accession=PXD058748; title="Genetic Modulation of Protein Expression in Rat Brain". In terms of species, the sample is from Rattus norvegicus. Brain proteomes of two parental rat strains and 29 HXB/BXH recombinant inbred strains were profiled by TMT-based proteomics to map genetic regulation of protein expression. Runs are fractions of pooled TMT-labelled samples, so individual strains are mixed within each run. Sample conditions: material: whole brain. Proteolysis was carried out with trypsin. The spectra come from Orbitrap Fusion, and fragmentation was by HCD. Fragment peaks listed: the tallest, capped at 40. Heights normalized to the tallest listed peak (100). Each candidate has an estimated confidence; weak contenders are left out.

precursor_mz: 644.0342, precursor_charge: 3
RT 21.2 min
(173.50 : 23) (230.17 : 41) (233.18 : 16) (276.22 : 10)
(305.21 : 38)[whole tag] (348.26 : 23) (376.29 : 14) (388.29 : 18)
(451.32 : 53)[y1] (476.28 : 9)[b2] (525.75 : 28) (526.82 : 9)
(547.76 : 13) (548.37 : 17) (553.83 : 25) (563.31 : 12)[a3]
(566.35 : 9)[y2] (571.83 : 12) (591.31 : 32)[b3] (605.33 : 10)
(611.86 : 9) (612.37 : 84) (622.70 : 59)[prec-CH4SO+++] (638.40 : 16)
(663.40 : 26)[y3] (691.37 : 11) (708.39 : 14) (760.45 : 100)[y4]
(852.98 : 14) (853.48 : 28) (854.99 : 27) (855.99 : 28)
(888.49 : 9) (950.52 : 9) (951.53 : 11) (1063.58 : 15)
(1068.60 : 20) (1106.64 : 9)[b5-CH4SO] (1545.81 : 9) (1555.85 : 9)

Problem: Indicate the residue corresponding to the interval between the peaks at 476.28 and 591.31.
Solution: The gap is 115.03, which matches aspartate (D), residue mass 115.03.

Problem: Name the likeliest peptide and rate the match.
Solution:
1. (tmtpro)-GNDM(ox)K(tmtpro)PPDK(tmtpro) (prob. 99%)